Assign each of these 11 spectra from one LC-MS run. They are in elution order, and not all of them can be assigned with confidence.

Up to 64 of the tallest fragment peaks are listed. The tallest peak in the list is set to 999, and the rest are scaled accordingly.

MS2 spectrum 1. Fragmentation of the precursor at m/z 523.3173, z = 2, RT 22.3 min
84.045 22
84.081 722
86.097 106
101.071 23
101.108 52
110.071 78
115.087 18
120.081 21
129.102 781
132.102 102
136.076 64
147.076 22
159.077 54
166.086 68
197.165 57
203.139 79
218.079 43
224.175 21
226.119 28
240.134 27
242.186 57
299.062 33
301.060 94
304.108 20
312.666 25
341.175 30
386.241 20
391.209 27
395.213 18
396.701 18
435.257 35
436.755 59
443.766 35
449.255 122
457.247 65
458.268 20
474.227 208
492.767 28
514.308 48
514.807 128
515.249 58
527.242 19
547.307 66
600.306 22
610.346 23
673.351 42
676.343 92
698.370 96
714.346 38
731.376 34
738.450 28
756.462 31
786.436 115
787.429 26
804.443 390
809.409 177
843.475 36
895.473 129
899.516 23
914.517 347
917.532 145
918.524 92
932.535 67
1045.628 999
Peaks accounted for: 132.102 (y1 +L), 203.139 (y2 +A), 547.307 (y5 +KES), 676.343 (y6 +E), 804.443 (y7 +K), 917.532 (y8 +L), 242.186 (b2 +KL), 756.462 (b6), 914.517 (b8 +SA), 786.436 (y7-H2O), 787.429 (y7-NH3), 899.516 (y8-H2O), 224.175 (b2-H2O), 738.450 (b6-H2O), 449.255 (b8-NH3++), 101.108 (a1), 514.308 (precursor-H2O++), 514.807 (precursor-NH3++), 1045.628 (precursor), 386.241 (int KEK), 84.045 (E-H2O immonium), 84.081 (K-NH3 immonium), 86.097 (L/I immonium)
Proposed peptides: {"KLKEKESAL": "99%"}
Bond coverage: 7 of 8; Protein: Centrosomal protein of 290 kDa (CEP290, O15078)

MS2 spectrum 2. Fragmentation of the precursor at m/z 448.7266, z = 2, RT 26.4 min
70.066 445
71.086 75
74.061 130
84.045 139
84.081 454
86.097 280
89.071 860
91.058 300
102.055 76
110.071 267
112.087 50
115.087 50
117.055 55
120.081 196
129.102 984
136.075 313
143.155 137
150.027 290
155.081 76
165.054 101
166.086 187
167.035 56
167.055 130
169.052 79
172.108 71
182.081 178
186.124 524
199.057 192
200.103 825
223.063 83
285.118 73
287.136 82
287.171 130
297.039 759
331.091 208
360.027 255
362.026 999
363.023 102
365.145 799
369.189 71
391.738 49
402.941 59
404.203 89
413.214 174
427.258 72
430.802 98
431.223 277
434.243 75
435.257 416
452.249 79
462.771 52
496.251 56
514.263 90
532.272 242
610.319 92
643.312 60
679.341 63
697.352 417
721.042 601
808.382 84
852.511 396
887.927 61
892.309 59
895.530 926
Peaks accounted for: none
Proposed peptides: none found

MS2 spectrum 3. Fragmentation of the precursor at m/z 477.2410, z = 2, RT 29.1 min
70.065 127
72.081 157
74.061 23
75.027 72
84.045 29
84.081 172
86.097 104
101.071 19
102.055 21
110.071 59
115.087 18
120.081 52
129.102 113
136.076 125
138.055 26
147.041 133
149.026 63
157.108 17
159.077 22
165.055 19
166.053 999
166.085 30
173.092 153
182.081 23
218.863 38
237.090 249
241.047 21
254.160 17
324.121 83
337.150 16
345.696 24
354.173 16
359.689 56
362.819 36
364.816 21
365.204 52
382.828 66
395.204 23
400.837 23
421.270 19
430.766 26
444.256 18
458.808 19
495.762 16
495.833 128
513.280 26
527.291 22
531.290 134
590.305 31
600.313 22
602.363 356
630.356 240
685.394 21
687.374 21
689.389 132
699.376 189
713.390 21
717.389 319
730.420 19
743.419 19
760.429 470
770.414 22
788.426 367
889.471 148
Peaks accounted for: 166.053 (y1 +M(+15.99)), 237.090 (y2 +A), 324.121 (y3 +S), 444.256 (b4), 531.290 (b5 +S), 630.356 (b6 +V), 717.389 (b7 +S), 788.426 (b8 +A), 102.055 (y1-CH4SO), 173.092 (y2-CH4SO), 513.280 (b5-H2O), 699.376 (b7-H2O), 770.414 (b8-H2O), 602.363 (a6), 689.389 (a7), 760.429 (a8), 159.077 (int SA), 72.081 (V immonium), 86.097 (L/I immonium)
Proposed peptides: {"RLSSSVSAM(+15.99)": "95%"}
Bond coverage: 5 of 8; Protein: CLIP-associating protein 2 (CLASP2, O75122)

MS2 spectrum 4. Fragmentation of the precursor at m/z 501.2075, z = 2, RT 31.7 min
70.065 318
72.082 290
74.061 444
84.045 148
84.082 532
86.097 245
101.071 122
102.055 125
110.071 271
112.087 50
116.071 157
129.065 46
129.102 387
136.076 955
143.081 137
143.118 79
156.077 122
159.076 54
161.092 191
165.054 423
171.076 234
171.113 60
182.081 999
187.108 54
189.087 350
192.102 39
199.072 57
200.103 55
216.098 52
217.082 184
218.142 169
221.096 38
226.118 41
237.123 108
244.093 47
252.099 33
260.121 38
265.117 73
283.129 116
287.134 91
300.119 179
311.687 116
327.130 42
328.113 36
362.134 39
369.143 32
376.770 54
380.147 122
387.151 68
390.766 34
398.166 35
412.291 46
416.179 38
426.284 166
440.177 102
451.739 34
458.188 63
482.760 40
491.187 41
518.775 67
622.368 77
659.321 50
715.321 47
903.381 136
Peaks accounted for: none
Proposed peptides: no peptide assigned

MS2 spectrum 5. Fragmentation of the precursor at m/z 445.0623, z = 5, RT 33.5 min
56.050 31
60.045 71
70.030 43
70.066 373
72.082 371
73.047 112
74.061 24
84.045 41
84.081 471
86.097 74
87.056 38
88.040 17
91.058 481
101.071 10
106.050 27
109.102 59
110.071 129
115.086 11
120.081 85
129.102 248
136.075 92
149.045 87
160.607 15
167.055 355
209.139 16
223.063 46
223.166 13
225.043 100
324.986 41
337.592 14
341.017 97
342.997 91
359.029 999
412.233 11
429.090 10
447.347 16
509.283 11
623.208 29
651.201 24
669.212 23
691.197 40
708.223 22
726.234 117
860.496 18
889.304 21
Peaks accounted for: none
Proposed peptides: no peptide assigned

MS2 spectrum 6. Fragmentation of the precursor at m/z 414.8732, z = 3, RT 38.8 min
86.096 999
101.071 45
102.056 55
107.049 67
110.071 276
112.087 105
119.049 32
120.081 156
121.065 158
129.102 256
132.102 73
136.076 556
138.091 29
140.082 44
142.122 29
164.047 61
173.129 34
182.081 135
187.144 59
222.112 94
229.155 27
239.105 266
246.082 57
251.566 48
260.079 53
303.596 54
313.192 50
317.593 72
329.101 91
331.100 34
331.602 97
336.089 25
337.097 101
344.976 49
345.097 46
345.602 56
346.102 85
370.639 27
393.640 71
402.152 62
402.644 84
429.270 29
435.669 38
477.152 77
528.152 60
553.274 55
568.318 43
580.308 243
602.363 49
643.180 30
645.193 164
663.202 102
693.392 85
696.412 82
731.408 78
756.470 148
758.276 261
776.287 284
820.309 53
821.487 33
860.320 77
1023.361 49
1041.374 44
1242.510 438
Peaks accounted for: none
Proposed peptides: not identified

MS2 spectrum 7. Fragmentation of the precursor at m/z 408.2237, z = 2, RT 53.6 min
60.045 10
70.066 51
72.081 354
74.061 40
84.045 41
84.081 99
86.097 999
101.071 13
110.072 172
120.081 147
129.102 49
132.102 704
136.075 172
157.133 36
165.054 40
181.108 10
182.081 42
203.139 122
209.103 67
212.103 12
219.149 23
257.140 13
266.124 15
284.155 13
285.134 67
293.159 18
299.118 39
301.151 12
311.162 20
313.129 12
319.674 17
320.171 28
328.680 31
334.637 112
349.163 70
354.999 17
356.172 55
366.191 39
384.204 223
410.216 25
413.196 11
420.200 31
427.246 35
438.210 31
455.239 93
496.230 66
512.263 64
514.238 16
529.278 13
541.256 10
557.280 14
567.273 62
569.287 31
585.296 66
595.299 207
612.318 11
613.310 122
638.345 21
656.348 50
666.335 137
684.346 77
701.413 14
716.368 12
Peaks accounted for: 132.102 (y1 +L), 203.139 (y2 +A), 716.368 (y7), 384.204 (b3 +VFH), 455.239 (b4 +A), 512.263 (b5 +G), 613.310 (b6 +T), 684.346 (b7 +A), 366.191 (b3-H2O), 595.299 (b6-H2O), 666.335 (b7-H2O), 219.149 (a2), 427.246 (a4), 656.348 (a7), 181.108 (int HA-CO), 209.103 (int HA), 257.140 (int FH-CO), 266.124 (int HAG), 285.134 (int FH), 301.151 (int AGTA), 356.172 (int FHA), 413.196 (int FHAG), 72.081 (V immonium), 74.061 (T immonium), 86.097 (L/I immonium), 110.072 (H immonium), 120.081 (F immonium)
Proposed peptides: {"VFHAGTAL": "90%"}
Bond coverage: 6 of 7; Protein: Trifunctional purine biosynthetic protein adenosine-3 (GART, P22102)

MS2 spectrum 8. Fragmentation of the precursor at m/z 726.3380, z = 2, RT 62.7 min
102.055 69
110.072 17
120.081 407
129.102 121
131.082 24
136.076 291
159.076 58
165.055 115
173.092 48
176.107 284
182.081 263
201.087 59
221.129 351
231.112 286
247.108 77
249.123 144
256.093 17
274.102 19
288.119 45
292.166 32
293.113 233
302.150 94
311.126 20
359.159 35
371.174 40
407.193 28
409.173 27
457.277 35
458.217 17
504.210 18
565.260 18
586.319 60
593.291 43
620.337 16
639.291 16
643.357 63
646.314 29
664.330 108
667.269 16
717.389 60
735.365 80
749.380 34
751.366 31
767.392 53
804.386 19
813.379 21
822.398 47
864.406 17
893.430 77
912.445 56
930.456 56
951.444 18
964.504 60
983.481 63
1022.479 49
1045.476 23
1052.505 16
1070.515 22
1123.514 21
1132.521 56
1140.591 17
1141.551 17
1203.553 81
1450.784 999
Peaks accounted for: 182.081 (y1 +Y), 311.126 (y2 +E), 767.392 (y7), 930.456 (y8 +Y), 1045.476 (y9 +D), 1132.521 (y10 +S), 1203.553 (y11 +A), 249.123 (b2 +FT), 407.193 (b4 +AS), 813.379 (b7 +DYK), 912.445 (b8 +V), 983.481 (b9 +A), 1070.515 (b10 +S), 1141.551 (b11 +A), 293.113 (y2-H2O), 749.380 (y7-H2O), 231.112 (b2-H2O), 302.150 (b3-H2O), 504.210 (b5-H2O), 667.269 (b6-H2O), 1052.505 (b10-H2O), 221.129 (a2), 292.166 (a3), 131.082 (int AS-CO), 159.076 (int AS), 173.092 (int TA), 201.087 (int AE), 256.093 (int ASD-H2O), 274.102 (int ASD), 288.119 (int SAE), 102.055 (E immonium), 120.081 (F immonium), 136.076 (Y immonium)
Proposed peptides: {"FTASDYKVASAEY": "99%"}
Bond coverage: 11 of 12; Protein: Mortality factor 4-like protein 2 (MORF4L2, Q15014)

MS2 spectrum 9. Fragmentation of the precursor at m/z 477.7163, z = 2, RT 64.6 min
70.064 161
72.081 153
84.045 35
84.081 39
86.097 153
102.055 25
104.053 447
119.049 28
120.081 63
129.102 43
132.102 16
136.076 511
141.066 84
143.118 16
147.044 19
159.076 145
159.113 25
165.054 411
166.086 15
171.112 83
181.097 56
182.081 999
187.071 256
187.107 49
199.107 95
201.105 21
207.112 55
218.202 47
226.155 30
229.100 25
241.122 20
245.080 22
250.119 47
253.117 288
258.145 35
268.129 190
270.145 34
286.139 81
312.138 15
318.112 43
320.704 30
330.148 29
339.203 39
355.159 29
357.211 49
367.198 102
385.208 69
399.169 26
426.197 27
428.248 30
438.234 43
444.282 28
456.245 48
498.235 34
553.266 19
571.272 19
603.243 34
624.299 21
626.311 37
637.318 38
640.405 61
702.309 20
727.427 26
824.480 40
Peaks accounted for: 182.081 (y1 +Y), 253.117 (y2 +A), 637.318 (y6), 187.071 (b2 +GE), 318.112 (b3 +M), 603.243 (b6 +PTS), 702.309 (b7 +V), 159.076 (a2), 143.118 (int VA-CO), 159.113 (int SV-CO), 171.112 (int VA), 181.097 (int PT-H2O), 187.107 (int SV), 199.107 (int PT), 201.105 (int MP-CO), 229.100 (int MP), 258.145 (int SVA), 268.129 (int PTS-H2O), 286.139 (int PTS), 312.138 (int MPT-H2O), 330.148 (int MPT), 385.208 (int PTSV), 456.245 (int PTSVA), 70.064 (P immonium), 72.081 (V immonium), 84.045 (E-H2O immonium), 102.055 (E immonium), 104.053 (M immonium), 136.076 (Y immonium)
Proposed peptides: {"GEMPTSVAY": "75%"}

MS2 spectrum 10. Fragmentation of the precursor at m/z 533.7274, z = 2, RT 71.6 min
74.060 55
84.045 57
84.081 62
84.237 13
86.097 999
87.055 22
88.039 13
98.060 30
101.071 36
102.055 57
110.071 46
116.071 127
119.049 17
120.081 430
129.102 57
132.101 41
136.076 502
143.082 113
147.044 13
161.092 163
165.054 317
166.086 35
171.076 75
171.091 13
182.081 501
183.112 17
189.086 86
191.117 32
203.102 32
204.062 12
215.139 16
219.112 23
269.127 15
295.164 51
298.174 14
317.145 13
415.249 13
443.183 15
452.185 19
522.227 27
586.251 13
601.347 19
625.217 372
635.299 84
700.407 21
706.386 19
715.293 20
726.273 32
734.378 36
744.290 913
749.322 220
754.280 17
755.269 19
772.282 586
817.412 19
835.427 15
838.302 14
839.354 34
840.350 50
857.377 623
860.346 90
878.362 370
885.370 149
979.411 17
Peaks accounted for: none
Proposed peptides: none found

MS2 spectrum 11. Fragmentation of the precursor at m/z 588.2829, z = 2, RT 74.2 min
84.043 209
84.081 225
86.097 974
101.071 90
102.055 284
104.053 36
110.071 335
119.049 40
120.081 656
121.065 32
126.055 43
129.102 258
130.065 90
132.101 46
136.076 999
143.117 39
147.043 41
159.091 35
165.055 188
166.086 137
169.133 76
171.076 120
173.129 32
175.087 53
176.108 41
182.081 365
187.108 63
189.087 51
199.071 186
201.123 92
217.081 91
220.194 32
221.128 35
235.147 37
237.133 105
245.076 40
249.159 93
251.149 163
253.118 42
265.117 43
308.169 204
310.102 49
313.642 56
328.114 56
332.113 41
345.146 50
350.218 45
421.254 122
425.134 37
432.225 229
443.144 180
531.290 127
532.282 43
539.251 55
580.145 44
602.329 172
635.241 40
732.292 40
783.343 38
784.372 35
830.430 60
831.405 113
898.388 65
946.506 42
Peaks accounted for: 182.081 (y1 +Y), 432.225 (y3 +HL), 531.290 (y4 +V), 602.329 (y5 +A), 830.430 (y7 +DL), 217.081 (b2 +ES), 199.071 (b2-H2O), 328.114 (b3-H2O), 443.144 (b4-H2O), 102.055 (a1), 189.087 (a2), 237.133 (int VH), 245.076 (int ED), 251.149 (int HL), 308.169 (int AVH), 350.218 (int VHL), 421.254 (int LAVH), 84.043 (E-H2O immonium), 86.097 (L/I immonium), 110.071 (H immonium), 136.076 (Y immonium)
Proposed peptides: {"ESEDLAVHLY": "98%"}
Bond coverage: 6 of 9; Protein: Ras-specific guanine nucleotide-releasing factor RalGPS2 (RALGPS2, Q86X27)

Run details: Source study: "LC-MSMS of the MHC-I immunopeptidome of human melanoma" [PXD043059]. Sample from Homo sapiens. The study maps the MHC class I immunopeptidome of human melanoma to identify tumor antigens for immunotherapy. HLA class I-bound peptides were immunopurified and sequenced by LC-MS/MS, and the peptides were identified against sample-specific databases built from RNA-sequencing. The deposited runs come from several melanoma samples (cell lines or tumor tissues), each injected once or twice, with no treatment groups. Sample conditions: extract: MHC class I immunoprecipitated peptides. Digestion: none; peptides measured without protease treatment. MS used: orbitrap.